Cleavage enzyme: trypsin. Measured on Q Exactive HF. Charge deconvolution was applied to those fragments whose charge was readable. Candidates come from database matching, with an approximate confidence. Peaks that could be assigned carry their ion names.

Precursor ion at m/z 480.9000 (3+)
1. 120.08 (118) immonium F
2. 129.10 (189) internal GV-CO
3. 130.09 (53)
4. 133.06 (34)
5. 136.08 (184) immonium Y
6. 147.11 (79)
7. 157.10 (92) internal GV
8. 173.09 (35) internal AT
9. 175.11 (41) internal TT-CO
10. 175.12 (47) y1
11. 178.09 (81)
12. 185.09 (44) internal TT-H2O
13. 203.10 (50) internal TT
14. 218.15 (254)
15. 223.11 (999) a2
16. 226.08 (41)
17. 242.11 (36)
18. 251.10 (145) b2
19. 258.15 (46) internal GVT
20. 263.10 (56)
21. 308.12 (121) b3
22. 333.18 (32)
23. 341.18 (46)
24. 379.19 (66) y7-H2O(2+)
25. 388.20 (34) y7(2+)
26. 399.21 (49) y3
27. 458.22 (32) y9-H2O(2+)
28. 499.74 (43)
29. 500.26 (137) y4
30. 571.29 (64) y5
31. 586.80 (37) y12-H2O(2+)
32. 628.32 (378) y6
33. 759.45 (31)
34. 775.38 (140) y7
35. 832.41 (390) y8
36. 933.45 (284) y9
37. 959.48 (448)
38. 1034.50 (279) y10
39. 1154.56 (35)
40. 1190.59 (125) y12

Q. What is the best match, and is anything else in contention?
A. SYGVTTGFGATSHR (0.99)

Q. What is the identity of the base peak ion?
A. For m/z 223.11, the assignment is a2: the first 2 residues (SY), charge 1+, minus CO.

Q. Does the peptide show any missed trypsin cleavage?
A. None present.

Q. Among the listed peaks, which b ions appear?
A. b2 and b3.

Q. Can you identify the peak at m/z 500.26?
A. m/z 500.26 represents y4, namely the last 4 residues (TSHR), charge 1+.